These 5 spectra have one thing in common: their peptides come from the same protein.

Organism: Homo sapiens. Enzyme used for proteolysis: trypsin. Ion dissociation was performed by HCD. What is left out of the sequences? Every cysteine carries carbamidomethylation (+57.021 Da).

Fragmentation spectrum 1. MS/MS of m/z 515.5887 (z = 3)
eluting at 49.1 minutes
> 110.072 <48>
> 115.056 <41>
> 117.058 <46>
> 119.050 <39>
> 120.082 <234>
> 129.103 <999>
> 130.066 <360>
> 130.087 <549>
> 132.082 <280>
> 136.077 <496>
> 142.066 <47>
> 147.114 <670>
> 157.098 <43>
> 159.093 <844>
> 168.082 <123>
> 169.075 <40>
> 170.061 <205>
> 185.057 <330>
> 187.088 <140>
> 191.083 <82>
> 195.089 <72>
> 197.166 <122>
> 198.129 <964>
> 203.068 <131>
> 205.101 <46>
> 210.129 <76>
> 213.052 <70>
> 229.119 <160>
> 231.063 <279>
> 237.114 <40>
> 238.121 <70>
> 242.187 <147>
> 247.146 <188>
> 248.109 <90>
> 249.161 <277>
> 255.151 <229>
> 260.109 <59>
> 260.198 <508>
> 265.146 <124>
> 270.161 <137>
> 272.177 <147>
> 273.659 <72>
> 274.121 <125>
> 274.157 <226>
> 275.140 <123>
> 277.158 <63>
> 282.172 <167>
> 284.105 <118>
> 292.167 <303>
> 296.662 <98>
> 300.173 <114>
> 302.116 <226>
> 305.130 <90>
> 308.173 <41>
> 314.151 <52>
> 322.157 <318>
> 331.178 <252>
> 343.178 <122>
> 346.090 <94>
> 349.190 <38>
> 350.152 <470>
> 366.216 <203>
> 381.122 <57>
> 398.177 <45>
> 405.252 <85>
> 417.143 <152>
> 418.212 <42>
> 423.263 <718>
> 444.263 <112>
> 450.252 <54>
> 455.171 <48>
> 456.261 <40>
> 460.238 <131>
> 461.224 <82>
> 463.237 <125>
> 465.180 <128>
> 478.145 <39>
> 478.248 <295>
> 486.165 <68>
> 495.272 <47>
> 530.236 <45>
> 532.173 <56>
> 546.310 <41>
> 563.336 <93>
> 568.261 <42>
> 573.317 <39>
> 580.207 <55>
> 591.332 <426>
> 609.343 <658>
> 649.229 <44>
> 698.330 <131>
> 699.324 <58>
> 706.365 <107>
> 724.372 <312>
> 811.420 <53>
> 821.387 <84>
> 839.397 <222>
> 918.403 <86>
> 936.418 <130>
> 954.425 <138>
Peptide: KYWLN(deam)DDWYLK
Confidence in the match: almost certain, 99%
Peaks accounted for:
* 129.103 = y1-H2O
* 130.087 = y1-NH3
* 136.077 = imm Y
* 147.114 = y1
* 159.093 = imm W
* 203.068 = internal N(deam)D-CO
* 229.119 = internal LN(deam)
* 231.063 = internal N(deam)D
* 242.187 = y2-H2O
* 249.161 = internal YL-CO
* 260.198 = y2
* 272.177 = internal WL-CO
* 274.121 = internal DW-CO
* 274.157 = b2-H2O
* 275.140 = b2-NH3
* 277.158 = internal YL
* 292.167 = b2
* 296.662 = y4-NH3²⁺
* 300.173 = internal WL
* 302.116 = internal DW
* 322.157 = internal YW-CO
* 346.090 = internal N(deam)DD
* 350.152 = internal YW
* 405.252 = y3-H2O
* 417.143 = internal DDW
* 423.263 = y3
* 450.252 = a3
* 460.238 = b3-H2O
* 461.224 = b3-NH3
* 463.237 = internal YWL
* 465.180 = internal DWY
* 478.248 = b3
* 532.173 = internal N(deam)DDW
* 563.336 = a4
* 573.317 = b4-H2O
* 580.207 = internal DDWY
* 591.332 = b4
* 609.343 = y4
* 706.365 = b5
* 724.372 = y5
* 821.387 = b6
* 839.397 = y6
* 918.403 = b7-H2O
* 936.418 = b7
* 954.425 = y7

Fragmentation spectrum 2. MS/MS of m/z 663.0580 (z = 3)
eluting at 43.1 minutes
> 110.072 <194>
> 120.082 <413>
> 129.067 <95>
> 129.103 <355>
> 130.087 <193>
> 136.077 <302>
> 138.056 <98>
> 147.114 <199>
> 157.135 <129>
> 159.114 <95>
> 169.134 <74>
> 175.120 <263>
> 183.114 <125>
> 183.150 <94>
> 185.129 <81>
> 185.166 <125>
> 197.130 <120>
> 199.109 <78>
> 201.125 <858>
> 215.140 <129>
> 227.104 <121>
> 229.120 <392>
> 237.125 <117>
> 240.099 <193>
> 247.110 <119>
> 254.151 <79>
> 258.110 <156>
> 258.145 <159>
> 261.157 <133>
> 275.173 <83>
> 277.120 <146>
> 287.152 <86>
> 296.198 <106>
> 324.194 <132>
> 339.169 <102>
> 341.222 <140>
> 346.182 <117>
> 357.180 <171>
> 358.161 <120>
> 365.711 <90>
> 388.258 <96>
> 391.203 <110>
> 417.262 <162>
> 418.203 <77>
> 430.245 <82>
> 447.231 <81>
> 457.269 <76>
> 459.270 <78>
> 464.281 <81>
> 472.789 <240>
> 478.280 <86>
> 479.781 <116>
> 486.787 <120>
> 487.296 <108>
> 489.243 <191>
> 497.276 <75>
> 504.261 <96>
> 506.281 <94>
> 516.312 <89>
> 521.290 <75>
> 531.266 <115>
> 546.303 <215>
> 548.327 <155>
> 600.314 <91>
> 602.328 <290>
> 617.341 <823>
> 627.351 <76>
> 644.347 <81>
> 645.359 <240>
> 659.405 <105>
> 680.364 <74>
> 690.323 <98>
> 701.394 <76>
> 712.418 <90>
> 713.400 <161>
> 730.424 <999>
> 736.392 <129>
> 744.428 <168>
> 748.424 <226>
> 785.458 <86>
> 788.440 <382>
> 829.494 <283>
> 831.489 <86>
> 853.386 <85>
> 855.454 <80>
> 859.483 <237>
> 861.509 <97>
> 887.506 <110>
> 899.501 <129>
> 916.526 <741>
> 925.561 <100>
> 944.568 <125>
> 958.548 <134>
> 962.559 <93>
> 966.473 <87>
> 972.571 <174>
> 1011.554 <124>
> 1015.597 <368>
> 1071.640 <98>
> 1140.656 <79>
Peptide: FRKNLEAIVSVIAERNK
Confidence in the match: almost certain, 99%
Peaks accounted for:
* 120.082 = imm F
* 129.103 = y1-H2O
* 130.087 = y1-NH3
* 147.114 = y1
* 261.157 = y2
* 287.152 = b2-NH3
* 339.169 = internal NLE-H2O
* 357.180 = internal NLE
* 417.262 = y3
* 430.245 = b7²⁺
* 486.787 = b8²⁺
* 546.303 = y4
* 600.314 = y5-NH3
* 617.341 = y5
* 659.405 = b5
* 712.418 = y6-H2O
* 713.400 = y6-NH3
* 730.424 = y6
* 788.440 = b6
* 829.494 = y7
* 831.489 = a7
* 859.483 = b7
* 899.501 = y8-NH3
* 916.526 = y8
* 944.568 = a8
* 972.571 = b8
* 1015.597 = y9
* 1071.640 = b9
* 1140.656 = b10-H2O

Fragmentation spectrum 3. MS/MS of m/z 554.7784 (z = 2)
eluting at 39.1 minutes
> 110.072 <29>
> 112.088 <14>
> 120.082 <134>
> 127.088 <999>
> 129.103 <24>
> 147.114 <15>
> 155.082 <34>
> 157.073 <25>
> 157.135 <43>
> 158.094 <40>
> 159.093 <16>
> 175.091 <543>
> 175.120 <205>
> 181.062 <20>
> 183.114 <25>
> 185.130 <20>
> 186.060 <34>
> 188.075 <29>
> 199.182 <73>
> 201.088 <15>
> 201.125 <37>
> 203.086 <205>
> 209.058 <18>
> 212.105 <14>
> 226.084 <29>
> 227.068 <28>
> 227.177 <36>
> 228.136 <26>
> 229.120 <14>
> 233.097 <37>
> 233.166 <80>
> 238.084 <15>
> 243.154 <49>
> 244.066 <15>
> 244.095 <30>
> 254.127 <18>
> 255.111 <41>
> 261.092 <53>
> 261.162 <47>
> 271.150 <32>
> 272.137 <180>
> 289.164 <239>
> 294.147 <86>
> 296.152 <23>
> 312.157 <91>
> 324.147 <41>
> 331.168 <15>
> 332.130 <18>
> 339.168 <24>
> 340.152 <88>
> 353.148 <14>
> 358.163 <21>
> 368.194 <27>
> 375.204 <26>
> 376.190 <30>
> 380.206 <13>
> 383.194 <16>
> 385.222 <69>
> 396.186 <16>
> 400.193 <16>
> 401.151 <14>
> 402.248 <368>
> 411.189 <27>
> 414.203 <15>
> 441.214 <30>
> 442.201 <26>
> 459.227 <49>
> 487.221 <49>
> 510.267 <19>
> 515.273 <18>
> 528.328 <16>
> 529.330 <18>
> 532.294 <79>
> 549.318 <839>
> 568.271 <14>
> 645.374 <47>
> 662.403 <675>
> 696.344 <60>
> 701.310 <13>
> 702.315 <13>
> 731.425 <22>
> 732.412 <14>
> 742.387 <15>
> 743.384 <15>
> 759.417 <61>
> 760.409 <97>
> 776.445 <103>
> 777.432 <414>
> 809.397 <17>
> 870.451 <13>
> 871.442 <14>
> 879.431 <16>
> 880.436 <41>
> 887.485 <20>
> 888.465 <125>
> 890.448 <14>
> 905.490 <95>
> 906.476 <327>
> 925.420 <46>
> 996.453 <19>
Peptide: AMEN(deam)LFINR
Confidence in the match: almost certain, 99%
Peaks accounted for:
* 112.088 = imm R-NH3
* 120.082 = imm F
* 158.094 = y1-NH3
* 175.091 = a2
* 175.120 = y1
* 201.125 = internal N(deam)L-CO
* 203.086 = b2
* 228.136 = internal IN
* 229.120 = internal N(deam)L
* 233.097 = internal ME-CO
* 233.166 = internal LF-CO
* 261.092 = internal ME
* 261.162 = internal LF
* 272.137 = y2-NH3
* 289.164 = y2
* 332.130 = b3
* 340.152 = internal EN(deam)L-H2O
* 358.163 = internal EN(deam)L
* 375.204 = internal FIN
* 376.190 = internal N(deam)LF
* 385.222 = y3-NH3
* 402.248 = y3
* 532.294 = y4-NH3
* 549.318 = y4
* 645.374 = y5-NH3
* 662.403 = y5
* 760.409 = y6-NH3
* 777.432 = y6
* 888.465 = y7-H2O
* 906.476 = y7

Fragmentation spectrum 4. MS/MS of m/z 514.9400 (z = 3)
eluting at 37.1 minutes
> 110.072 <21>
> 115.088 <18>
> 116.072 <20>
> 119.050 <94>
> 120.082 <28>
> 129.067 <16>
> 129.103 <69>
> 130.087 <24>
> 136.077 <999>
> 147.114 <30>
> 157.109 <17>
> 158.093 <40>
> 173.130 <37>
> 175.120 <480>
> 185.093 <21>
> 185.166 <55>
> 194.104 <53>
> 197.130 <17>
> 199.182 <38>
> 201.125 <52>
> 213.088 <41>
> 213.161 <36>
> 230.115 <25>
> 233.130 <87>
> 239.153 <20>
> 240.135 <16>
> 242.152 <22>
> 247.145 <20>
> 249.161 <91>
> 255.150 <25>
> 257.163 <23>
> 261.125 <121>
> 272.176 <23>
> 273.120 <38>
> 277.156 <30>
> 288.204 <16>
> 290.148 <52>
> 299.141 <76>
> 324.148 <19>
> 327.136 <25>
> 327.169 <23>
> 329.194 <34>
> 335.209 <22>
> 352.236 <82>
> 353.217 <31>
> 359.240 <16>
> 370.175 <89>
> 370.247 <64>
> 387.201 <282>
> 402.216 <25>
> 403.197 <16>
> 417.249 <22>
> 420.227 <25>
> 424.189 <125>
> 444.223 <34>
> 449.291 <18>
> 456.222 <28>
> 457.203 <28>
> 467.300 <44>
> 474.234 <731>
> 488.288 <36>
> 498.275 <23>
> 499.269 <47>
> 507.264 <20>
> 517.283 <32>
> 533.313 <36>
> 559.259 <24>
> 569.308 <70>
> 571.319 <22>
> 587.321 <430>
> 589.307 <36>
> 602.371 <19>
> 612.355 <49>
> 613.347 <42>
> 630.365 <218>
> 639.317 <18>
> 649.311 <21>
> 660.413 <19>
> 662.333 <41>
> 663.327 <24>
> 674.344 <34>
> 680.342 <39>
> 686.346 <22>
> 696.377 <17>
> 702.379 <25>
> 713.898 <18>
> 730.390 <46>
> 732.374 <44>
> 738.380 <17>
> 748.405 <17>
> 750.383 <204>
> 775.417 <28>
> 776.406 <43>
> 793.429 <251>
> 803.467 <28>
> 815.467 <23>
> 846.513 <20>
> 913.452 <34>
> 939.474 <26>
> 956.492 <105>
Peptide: KQLPYYYLSPDR
Confidence in the match: almost certain, 99%
Peaks accounted for:
* 120.082 = b2-H2O²⁺
* 136.077 = imm Y
* 157.109 = y1-H2O
* 158.093 = y1-NH3
* 173.130 = internal LS-CO
* 175.120 = y1
* 185.093 = internal SP
* 194.104 = y3²⁺
* 201.125 = internal LS
* 213.088 = internal PD
* 233.130 = internal PY-CO
* 239.153 = b2-H2O
* 240.135 = b2-NH3
* 242.152 = internal QL
* 249.161 = internal YL-CO
* 257.163 = b2
* 261.125 = internal PY
* 273.120 = y2-NH3
* 277.156 = internal YL
* 290.148 = y2
* 299.141 = internal YY-CO
* 327.136 = internal YY
* 352.236 = b3-H2O
* 353.217 = b3-NH3
* 370.175 = y3-NH3
* 370.247 = b3
* 387.201 = y3
* 424.189 = internal PYY
* 449.291 = b4-H2O
* 456.222 = y4-H2O
* 457.203 = y4-NH3
* 467.300 = b4
* 474.234 = y4
* 569.308 = y5-H2O
* 587.321 = y5
* 602.371 = a5
* 612.355 = b5-H2O
* 630.365 = b5
* 732.374 = y6-H2O
* 750.383 = y6
* 775.417 = b6-H2O
* 776.406 = b6-NH3
* 793.429 = b6
* 913.452 = y7
* 939.474 = b7-NH3
* 956.492 = b7

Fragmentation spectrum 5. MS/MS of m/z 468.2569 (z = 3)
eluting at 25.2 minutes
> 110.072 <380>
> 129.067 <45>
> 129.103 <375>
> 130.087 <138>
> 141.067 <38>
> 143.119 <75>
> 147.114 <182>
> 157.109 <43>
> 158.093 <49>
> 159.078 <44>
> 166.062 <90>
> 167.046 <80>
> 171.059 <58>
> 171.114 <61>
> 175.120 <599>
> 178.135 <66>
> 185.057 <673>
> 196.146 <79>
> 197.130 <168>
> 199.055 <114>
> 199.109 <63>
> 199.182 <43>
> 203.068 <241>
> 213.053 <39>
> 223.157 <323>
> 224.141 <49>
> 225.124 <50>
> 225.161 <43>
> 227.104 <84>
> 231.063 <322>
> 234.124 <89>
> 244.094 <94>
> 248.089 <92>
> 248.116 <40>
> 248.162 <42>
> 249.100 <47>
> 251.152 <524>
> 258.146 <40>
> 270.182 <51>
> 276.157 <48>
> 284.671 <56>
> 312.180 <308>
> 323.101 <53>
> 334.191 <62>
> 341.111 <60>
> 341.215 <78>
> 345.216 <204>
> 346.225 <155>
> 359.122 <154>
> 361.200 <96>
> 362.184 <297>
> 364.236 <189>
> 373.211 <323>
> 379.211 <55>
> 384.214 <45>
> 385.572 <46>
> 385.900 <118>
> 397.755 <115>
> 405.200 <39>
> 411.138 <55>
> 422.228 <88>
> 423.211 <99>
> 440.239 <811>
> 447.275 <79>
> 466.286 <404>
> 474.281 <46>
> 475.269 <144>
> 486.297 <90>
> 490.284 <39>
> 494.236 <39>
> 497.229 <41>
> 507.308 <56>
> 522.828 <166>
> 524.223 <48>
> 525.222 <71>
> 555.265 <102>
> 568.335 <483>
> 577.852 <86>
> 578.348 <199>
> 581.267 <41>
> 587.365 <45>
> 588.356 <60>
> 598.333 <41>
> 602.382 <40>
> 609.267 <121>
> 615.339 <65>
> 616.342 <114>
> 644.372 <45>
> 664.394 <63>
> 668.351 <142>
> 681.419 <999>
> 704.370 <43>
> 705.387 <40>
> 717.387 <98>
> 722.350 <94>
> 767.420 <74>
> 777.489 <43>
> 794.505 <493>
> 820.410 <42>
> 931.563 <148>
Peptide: DDQIHILKQHR
Confidence in the match: almost certain, 99%
Peaks accounted for:
* 110.072 = imm H
* 157.109 = y1-H2O
* 158.093 = y1-NH3
* 175.120 = y1
* 203.068 = a2
* 213.053 = b2-H2O
* 223.157 = internal IH-CO
* 231.063 = b2
* 244.094 = internal DQ
* 251.152 = internal IH
* 276.157 = y4-NH3²⁺
* 284.671 = y4²⁺
* 312.180 = y2
* 341.111 = b3-H2O
* 341.215 = y5²⁺
* 359.122 = b3
* 364.236 = internal IHI
* 379.211 = internal QIH
* 397.755 = y6²⁺
* 422.228 = y3-H2O
* 423.211 = y3-NH3
* 440.239 = y3
* 466.286 = y7²⁺
* 494.236 = internal DQIH
* 507.308 = internal LKQH
* 522.828 = y8²⁺
* 568.335 = y4
* 578.348 = y9-NH3²⁺
* 609.267 = b5
* 644.372 = y10²⁺
* 664.394 = y5-NH3
* 681.419 = y5
* 722.350 = b6
* 794.505 = y6
* 931.563 = y7

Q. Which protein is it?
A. Polyunsaturated fatty acid 5-lipoxygenase (ALOX5, P09917).

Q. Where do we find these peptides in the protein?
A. KYWLNDDWYLK (74-84), DDQIHILKQHR (122-132), AMENLFINR (185-193), FRKNLEAIVSVIAERNK (638-654), KQLPYYYLSPDR (656-667).

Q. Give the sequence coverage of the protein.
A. Coverage 9% (60/674 residues).